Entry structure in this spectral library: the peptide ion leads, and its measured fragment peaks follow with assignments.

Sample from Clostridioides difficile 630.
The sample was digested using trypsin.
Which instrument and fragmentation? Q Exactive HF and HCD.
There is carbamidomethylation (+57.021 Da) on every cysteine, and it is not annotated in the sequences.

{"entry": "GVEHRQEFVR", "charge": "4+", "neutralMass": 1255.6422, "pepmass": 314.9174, "msms": [[101.071, 4.0, "imm Q"], [102.055, 8.6, "imm E"], [110.072, 11.5, "imm H"], [112.087, 7.7, "imm R-NH3"], [115.087, 4.0], [116.071, 3.8], [120.081, 39.3, "imm F"], [129.103, 100.0, "a2"], [130.087, 18.4], [136.076, 4.8], [147.113, 19.2], [157.097, 5.0, "b2"], [158.093, 7.1, "y1-NH3"], [175.119, 43.1, "y1"], [176.082, 3.8], [189.106, 5.7], [197.165, 5.0], [201.124, 10.8], [211.617, 3.3], [215.139, 5.4], [218.150, 7.0], [221.104, 12.4], [242.186, 3.8], [243.134, 4.0], [249.100, 10.4], [249.120, 8.8], [250.128, 4.7], [253.136, 6.8], [257.163, 5.4, "y2-NH3"], [260.197, 6.5], [267.134, 4.9], [274.187, 28.0, "y2"], [276.139, 4.3], [288.203, 4.8], [307.203, 17.6], [317.658, 4.5], [322.186, 5.6], [324.512, 13.9, "y7+++"], [331.653, 5.7], [349.844, 7.8], [355.518, 5.9], [355.847, 11.3], [361.521, 15.5, "b9+++"], [373.183, 4.2], [385.257, 4.4], [389.248, 10.1], [400.213, 4.9], [405.201, 8.0], [409.220, 6.2, "y6-NH3++"], [417.733, 18.9, "y6++"], [418.229, 6.9], [421.256, 13.8, "y3"], [477.750, 6.7, "y7-NH3++"], [486.263, 26.2, "y7++"], [502.331, 22.4], [517.288, 6.4], [532.286, 5.6, "y4-H2O"], [533.273, 4.8, "y4-NH3"], [541.779, 6.5, "b9++"], [550.298, 3.7, "y4"], [550.785, 12.4, "y8++"], [555.350, 3.5], [662.312, 3.8], [678.358, 5.1, "y5"]]}
Confidence: 0.99

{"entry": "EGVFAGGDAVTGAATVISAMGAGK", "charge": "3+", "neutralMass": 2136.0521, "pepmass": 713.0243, "msms": [[120.081, 45.1, "imm F"], [129.066, 3.9, "int AG"], [129.103, 13.5, "y1-H2O"], [147.113, 9.5, "y1"], [155.082, 6.4], [159.077, 10.7, "a2"], [169.061, 10.7, "b2-H2O"], [173.129, 18.8, "int VT-CO"], [185.165, 3.8], [187.072, 26.3, "b2"], [199.180, 7.7], [201.124, 13.4, "int VT"], [204.135, 26.0, "y2"], [209.868, 4.7], [209.891, 8.8], [230.114, 9.0, "int TGA"], [240.135, 10.9], [254.150, 7.9], [258.145, 3.8, "a3"], [268.129, 4.2, "b3-H2O"], [275.172, 8.9, "y3"], [283.139, 3.8], [286.140, 18.9, "b3"], [301.115, 14.3, "int AGGD"], [332.192, 35.8, "y4"], [384.192, 3.9], [387.204, 12.1], [400.173, 7.8], [415.202, 16.7, "b4-H2O"], [418.177, 4.1], [463.233, 25.6, "y5"], [476.251, 10.1], [486.235, 16.3, "b5-H2O"], [493.732, 7.6], [522.243, 13.8], [534.271, 29.6, "y6"], [566.767, 3.8], [572.269, 3.7], [611.279, 7.8], [618.283, 3.6, "b7"], [621.303, 70.5, "y7"], [643.806, 7.7], [700.330, 7.5], [715.304, 7.0, "b8-H2O"], [733.318, 3.8, "b8"], [734.388, 100.0, "y8"], [736.386, 7.2], [783.370, 4.3], [786.346, 12.2, "b9-H2O"], [804.357, 17.7, "b9"], [833.452, 27.9, "y9"], [903.426, 15.5, "b10"], [934.501, 34.9, "y10"], [987.533, 6.0, "y11-H2O"], [1004.468, 3.9, "b11"], [1005.529, 12.6, "y11"], [1061.486, 12.1, "b12"], [1062.503, 3.8], [1115.578, 3.8, "y13-H2O"], [1132.528, 6.3, "b13"], [1133.593, 14.0, "y13"], [1216.643, 13.8, "y14-H2O"], [1234.648, 9.7, "y14"], [1286.603, 6.7, "b15-H2O"]]}
Confidence: 0.99

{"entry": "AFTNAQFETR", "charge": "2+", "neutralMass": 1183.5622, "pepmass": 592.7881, "msms": [[120.081, 100.0, "imm F"], [129.066, 3.0], [129.103, 8.8], [130.086, 5.2], [133.043, 5.0], [136.076, 4.3], [147.113, 6.1], [158.093, 4.5, "y1-NH3"], [173.092, 3.4], [175.119, 13.5, "y1"], [176.107, 3.2], [181.061, 2.9], [186.088, 3.8, "int NA"], [187.144, 3.9], [191.118, 76.2, "a2"], [197.129, 4.1], [198.087, 4.9, "int TN-H2O"], [216.098, 15.1, "int TN"], [219.113, 30.7, "b2"], [221.128, 4.2, "int FT-CO"], [230.077, 3.4], [231.114, 4.4, "int FT-H2O"], [249.124, 5.6, "int FT"], [259.140, 4.8, "y2-NH3"], [261.160, 3.4], [269.124, 6.2, "int TNA-H2O"], [276.167, 35.3, "y2"], [285.010, 8.8], [287.135, 10.0, "int TNA"], [297.120, 3.2], [299.062, 3.4], [302.150, 5.3, "b3-H2O"], [320.160, 5.3, "b3"], [333.123, 3.4], [355.070, 17.4], [371.171, 3.2], [389.184, 4.0], [398.163, 3.5], [405.212, 11.2, "y3"], [416.192, 4.0, "b4-H2O"], [505.242, 3.6, "b5"], [535.247, 3.4, "y4-NH3"], [548.268, 3.7, "y9-H2O++"], [552.278, 41.8, "y4"], [662.326, 7.8, "y5-H2O"], [663.313, 10.8, "y5-NH3"], [680.337, 41.5, "y5"], [751.374, 48.8, "y6"], [761.359, 4.0], [798.520, 3.0], [831.360, 3.5], [841.451, 3.6], [848.393, 8.9, "y7-NH3"], [865.416, 50.5, "y7"], [876.391, 3.6], [899.567, 4.4], [922.437, 3.8], [948.460, 3.0, "y8-H2O"], [949.437, 12.4, "y8-NH3"], [966.464, 68.7, "y8"], [970.608, 8.3], [976.452, 6.1], [977.441, 5.6], [1071.666, 4.0]]}
Confidence: 0.99

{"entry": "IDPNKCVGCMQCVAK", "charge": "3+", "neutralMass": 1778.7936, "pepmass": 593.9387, "msms": [[104.053, 8.2, "imm M"], [110.072, 52.7], [120.081, 20.8], [129.103, 100.0, "y1-H2O"], [130.087, 32.7, "y1-NH3"], [133.044, 9.8, "imm C(cam)"], [136.076, 41.2], [147.113, 43.1, "y1"], [183.113, 32.5], [184.110, 8.2], [193.098, 12.7], [201.124, 58.0, "a2"], [209.139, 19.2], [212.104, 21.6], [218.150, 26.1, "y2"], [226.118, 25.6], [229.118, 43.7, "b2"], [232.112, 9.7], [233.166, 9.0], [237.135, 21.6], [243.146, 11.8], [249.160, 26.0], [260.107, 11.6], [261.156, 17.7], [278.114, 12.9], [285.011, 18.2], [286.155, 16.4], [301.130, 11.6], [317.219, 8.6, "y3"], [332.193, 21.9], [340.199, 16.2, "int PNK"], [352.162, 10.4], [355.070, 39.2], [356.071, 48.0], [391.206, 9.9], [396.203, 10.0], [414.214, 46.8, "b7++"], [447.223, 10.3], [456.233, 70.0], [477.251, 16.4, "y4"], [500.231, 17.6, "int PNKC"], [517.903, 15.7, "y13+++"], [537.766, 14.9], [560.310, 13.5], [569.242, 8.4], [580.274, 12.8], [599.299, 8.9, "int PNKCV"], [605.314, 17.2, "y5"], [627.258, 11.2], [628.310, 11.4], [670.801, 15.8, "y11++"], [675.331, 42.6], [727.821, 10.9, "y12++"], [728.323, 14.4, "y12++ isotope"], [736.357, 22.3, "y6"], [774.400, 44.6], [776.346, 30.3, "y13++"], [856.423, 9.2], [896.377, 14.7, "y7"], [911.459, 33.5], [927.458, 8.8], [953.400, 55.1, "y8"], [1052.466, 23.5, "y9"], [1212.503, 27.3, "y10"]]}
Confidence: 0.99

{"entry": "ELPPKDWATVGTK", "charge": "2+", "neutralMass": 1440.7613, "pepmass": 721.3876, "msms": [[112.113, 3.2], [120.081, 7.7], [129.103, 15.6, "y1-H2O"], [130.086, 4.0, "y1-NH3"], [136.076, 7.5], [146.097, 26.6], [147.113, 7.6, "y1"], [155.470, 1.9], [156.203, 2.0], [175.120, 2.9], [197.129, 2.9], [199.181, 3.0], [211.870, 3.3], [211.891, 6.4], [215.140, 18.4, "a2"], [225.124, 2.4, "b2-H2O"], [226.155, 2.3, "int PK"], [243.135, 8.4, "b2"], [246.157, 3.4], [248.163, 2.5, "y2"], [259.180, 35.6], [287.176, 4.5, "y3-H2O"], [305.182, 10.4, "y3"], [323.212, 2.6], [418.164, 2.3], [458.193, 2.6], [503.272, 2.3, "y9++"], [505.299, 1.9, "y5"], [551.799, 17.3, "y10++"], [600.325, 100.0, "y11++"], [611.743, 2.5], [668.291, 2.8], [712.891, 2.6], [762.418, 9.0, "y7"], [782.228, 2.2], [796.401, 2.2], [804.330, 9.5], [807.378, 2.7], [877.445, 12.7, "y8"], [895.466, 8.3], [933.375, 4.0], [1005.529, 3.5, "y9"], [1048.393, 19.7], [1049.399, 24.4], [1098.533, 2.5], [1102.589, 22.2, "y10"], [1199.645, 11.1, "y11"], [1481.169, 2.1]]}
Confidence: 0.99